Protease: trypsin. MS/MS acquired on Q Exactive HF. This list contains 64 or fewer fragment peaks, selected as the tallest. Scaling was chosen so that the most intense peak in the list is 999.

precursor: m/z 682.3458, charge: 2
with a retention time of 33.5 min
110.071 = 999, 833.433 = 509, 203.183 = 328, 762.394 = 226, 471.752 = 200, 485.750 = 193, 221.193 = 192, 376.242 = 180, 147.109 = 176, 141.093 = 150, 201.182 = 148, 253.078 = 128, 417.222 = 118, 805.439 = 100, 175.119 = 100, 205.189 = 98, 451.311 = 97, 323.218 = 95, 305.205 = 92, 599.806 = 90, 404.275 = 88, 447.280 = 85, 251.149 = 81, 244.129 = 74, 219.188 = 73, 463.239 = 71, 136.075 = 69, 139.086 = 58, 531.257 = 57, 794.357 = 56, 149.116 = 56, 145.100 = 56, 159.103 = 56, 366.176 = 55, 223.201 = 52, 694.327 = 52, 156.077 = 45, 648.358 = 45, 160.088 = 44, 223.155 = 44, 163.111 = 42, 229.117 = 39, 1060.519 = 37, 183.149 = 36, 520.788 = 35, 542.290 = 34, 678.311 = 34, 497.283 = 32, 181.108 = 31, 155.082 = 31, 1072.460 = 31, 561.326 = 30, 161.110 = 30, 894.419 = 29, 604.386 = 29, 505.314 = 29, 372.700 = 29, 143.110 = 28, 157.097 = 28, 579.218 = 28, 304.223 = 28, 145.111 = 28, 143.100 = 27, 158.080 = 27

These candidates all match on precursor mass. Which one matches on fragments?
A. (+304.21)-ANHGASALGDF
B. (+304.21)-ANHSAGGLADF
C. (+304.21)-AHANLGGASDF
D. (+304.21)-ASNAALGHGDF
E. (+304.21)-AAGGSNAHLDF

Select E ((+304.21)-AAGGSNAHLDF). Match counts for b and y ions: 2 for A, 2 for B, 2 for C, 3 for D and 9 for E.

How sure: 99%
Fragment assignments: 110.071 imm. H, 366.176 int(HLD), 376.242 b1, 447.280 b2, 485.750 b8^2+, 531.257 y4, 542.290 b9^2+, 561.326 b4, 599.806 b10^2+, 648.358 b5, 762.394 b6, 805.439 a7, 833.433 b7